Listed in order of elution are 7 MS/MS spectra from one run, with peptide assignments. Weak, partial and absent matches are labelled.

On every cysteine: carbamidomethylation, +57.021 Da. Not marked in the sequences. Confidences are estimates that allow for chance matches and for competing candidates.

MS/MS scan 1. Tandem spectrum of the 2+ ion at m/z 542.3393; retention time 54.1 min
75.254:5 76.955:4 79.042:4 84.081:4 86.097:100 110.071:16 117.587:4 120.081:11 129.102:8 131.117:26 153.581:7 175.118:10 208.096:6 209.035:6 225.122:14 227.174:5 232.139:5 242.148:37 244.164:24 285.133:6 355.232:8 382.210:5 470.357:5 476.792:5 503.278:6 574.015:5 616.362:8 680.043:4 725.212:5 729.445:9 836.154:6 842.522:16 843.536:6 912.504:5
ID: LQLLLSTAPK, 0.99
Fragment annotation: {"imm(K-NH3)": 84.081, "imm(L/I)": 86.097, "y1-H2O": 129.102, "b2-NH3": 225.122, "int(LL)": 227.174, "b2": 242.148, "y2": 244.164, "b3": 355.232, "y9-H2O++": 476.792, "y5": 503.278, "y6": 616.362, "y7": 729.445, "y8": 842.522}

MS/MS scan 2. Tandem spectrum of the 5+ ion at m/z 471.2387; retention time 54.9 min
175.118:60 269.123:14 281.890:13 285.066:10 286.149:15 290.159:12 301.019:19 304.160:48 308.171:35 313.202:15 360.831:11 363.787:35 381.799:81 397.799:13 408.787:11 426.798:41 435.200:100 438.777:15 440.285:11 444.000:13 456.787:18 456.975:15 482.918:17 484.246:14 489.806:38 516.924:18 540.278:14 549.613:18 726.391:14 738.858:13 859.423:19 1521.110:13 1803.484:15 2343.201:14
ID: GLHYALAAMHRPQAEASLMER, 0.90
Fragment annotation: {"y1": 175.118, "y2-H2O": 286.149, "b3-H2O": 290.159, "y2": 304.160, "b3": 308.171, "y3": 435.200, "b13+++": 482.918, "b15+++": 549.613, "b7": 726.391, "b16++": 859.423}

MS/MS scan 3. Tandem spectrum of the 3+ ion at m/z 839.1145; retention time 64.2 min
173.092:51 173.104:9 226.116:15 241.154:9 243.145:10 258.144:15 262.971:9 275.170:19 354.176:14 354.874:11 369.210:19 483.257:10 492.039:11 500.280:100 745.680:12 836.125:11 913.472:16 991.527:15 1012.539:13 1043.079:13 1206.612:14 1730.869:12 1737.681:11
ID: TAITFGLAGHQLVGHVAENVPQQK, 0.90
Fragment annotation: {"b2": 173.092, "int(PQ)": 226.116, "y2-NH3": 258.144, "y2": 275.170, "int(PQQ)": 354.176, "b4-H2O": 369.210, "y4-NH3": 483.257, "y4": 500.280, "y8": 913.472, "y19++": 991.527, "y9": 1012.539, "y11": 1206.612}

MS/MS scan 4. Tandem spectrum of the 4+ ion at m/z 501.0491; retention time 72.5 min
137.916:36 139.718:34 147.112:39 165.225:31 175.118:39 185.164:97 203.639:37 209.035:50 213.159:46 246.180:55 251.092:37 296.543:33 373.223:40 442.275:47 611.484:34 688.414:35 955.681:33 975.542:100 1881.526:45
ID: MKLVEAIIKPFKLDEVK, 0.90
Fragment annotation: {"y1": 147.112, "y2": 246.180, "b3": 373.223, "y8": 975.542}

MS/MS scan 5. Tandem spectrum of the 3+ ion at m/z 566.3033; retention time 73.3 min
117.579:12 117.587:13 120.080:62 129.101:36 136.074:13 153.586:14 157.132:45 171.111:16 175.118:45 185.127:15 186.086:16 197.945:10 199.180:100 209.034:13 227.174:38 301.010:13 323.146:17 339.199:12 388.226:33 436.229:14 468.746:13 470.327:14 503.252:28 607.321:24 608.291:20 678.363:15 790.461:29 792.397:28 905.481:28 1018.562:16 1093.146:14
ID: ALLALHGEELFDAAAR, 0.90
Fragment annotation: {"imm(F)": 120.080, "a2": 157.132, "y1": 175.118, "b2": 185.127, "y4": 388.226, "y5": 503.252, "y11++": 608.291}

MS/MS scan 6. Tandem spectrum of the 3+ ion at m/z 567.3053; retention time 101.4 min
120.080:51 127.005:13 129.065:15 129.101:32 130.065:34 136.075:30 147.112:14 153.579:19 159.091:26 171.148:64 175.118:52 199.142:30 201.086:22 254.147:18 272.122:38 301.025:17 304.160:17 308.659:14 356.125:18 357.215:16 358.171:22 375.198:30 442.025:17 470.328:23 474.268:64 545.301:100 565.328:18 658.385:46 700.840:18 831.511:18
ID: VVGVDLAEQMLAVAER, 0.90
Fragment annotation: {"a2": 171.148, "y1": 175.118, "b2": 199.142, "int(AE)": 201.086, "int(GVD)": 272.122, "y2": 304.160, "y3-NH3": 358.171, "y3": 375.198, "y4": 474.268, "y5": 545.301, "b6-H2O": 565.328, "y6": 658.385}

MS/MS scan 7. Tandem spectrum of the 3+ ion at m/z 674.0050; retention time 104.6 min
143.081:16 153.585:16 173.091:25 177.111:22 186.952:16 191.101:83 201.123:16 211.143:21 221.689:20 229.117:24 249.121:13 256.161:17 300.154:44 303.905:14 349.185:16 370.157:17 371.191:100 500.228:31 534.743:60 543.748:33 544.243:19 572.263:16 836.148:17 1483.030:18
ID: AALDLPPEYDHFLSLFTA, 0.60
Fragment annotation: {"b2": 143.081, "y2-H2O": 173.091, "y2": 191.101, "b3": 256.161, "int(ALD)": 300.154, "b4": 371.191}

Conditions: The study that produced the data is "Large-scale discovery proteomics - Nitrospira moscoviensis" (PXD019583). The sample was sourced from Nitrospira moscoviensis. The sample: run type: fraction series; strain: M-1; genome: NZ_CP011801.1; material: cells; medium: NOB mineral salts medium with nitrite; setting: membrane bioreactor, steady state; extract: soluble protein fraction, high pH reversed-phase fractionated; fraction: high pH fraction 7. Protease used: trypsin. The mass spectrometer used for acquisition was Q Exactive.